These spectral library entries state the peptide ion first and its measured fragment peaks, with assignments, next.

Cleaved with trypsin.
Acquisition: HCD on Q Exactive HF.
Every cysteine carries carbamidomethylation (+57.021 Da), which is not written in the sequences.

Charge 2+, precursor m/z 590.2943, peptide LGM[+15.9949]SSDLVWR
120.0478 3
120.0813 10
124.0395 6
129.1024 10
136.0753 2
143.1175 6 a2
147.1126 5
159.0766 2
171.1127 12 b2
175.1188 17 y1
187.1439 6
188.0371 7
205.0637 10 int(GM[+15.9949])
207.0793 2 int(M[+15.9949]S-CO)
215.1394 5
230.1392 12
235.0740 5 int(M[+15.9949]S)
244.1653 8
254.1494 2 b3-CH4SO
261.1590 6
272.1593 2
292.0945 2 int(GM[+15.9949]S)
302.0960 9
318.1484 9 b3
344.1707 5 y2-NH3
361.1980 100 y2
422.7173 5 y7-H2O^2
452.2210 4
460.2682 21 y3
473.2402 6 y8-CH4SO^2
484.2385 2
496.2372 8 y8-H2O^2
501.7526 9
505.2422 10 y8^2
524.7435 7 y9-H2O^2
547.2667 5
547.7706 50
549.2887 5
558.2963 7 parent-CH4SO^2
562.7734 17
571.7818 12
573.3526 19 y4
676.3373 2
677.3419 5
688.3772 14 y5
733.3380 9
734.3395 17
763.3547 5
764.3535 10
775.4111 29 y6
805.3835 5
806.3823 10
844.4303 9 y7-H2O
862.4428 64 y7
872.4272 3
902.4411 2
903.4403 12
938.4164 3
945.4753 7 y8-CH4SO
965.5223 2
1002.5058 13 y9-CH4SO
1003.4940 2
1009.4753 7 y8
1066.4960 24 y9
Confidence: 0.99

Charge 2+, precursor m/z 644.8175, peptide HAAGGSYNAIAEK
102.9310 2
110.0717 58 imm. H
116.8914 2
129.1026 10 y1-H2O
130.0862 4 y1-NH3
147.1130 12 y1
155.9415 3
181.1088 34 a2
209.1034 100 b2
258.1458 5 y2-H2O
262.1295 20 b3-H2O
276.1554 14 y2
280.1413 9 b3
302.0772 17
347.1925 27 y3
402.2106 10
415.1829 11 b9^2
429.8198 2
441.2028 3
460.2755 4 y4
469.2000 3
481.2109 4 b6
531.3127 4 y5
573.2730 28
606.2990 10
635.8113 5 parent-H2O^2
636.3085 5 parent-NH3^2
677.3371 10
758.3287 4 b8
805.3950 4
829.3585 18 b9
918.4427 10
942.4415 9 b10
1009.5046 19 y10
1013.4786 4 b11
1080.5352 60 y11
1142.5277 5 b12
1151.5765 24 y12
1152.5630 3
Confidence: 0.99

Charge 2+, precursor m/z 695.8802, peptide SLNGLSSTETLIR
100.7177 2
143.1180 7 int(GL-CO)
144.0774 2 int(NG-CO)
147.1123 2
171.1133 3 int(GL)
172.0718 13 int(NG)
173.1284 49 a2
175.1188 8 y1
201.1236 24 b2
216.0980 2
228.1339 5 int(LN)
242.1489 2
256.0939 2
257.1617 2
258.1455 2 int(GLS)
268.1290 2
269.1853 5
270.1435 2
278.1537 2
281.1127 8
284.0868 3
285.1555 18 int(LNG)
286.1399 7
288.2031 6 y2
297.1553 2 b3-H2O
302.0909 17
313.1506 6
315.1667 2 b3
327.1678 4
337.1514 2
351.1659 6
353.2190 5
354.1750 13 b4-H2O
355.1629 7 b4-NH3
369.1761 17
372.1872 21 b4
381.2118 2
383.2285 2
387.1880 10
397.1730 8
415.1796 3
422.2390 2
440.2527 12
457.2780 9
467.2610 2 b5-H2O
468.2466 3 b5-NH3
502.3367 9 y4
512.1978 7
527.2843 2
530.2094 5
586.8206 2 y11-H2O^2
631.3784 7 y5
732.4239 15 y6
755.3456 2
819.4575 28 y7
870.4671 2
888.4877 2
906.4894 100 y8
921.4451 3
1019.5747 10 y9
1076.5944 30 y10
1155.6063 2
1173.6138 4 y11-NH3
1190.6421 24 y11
Confidence: 0.99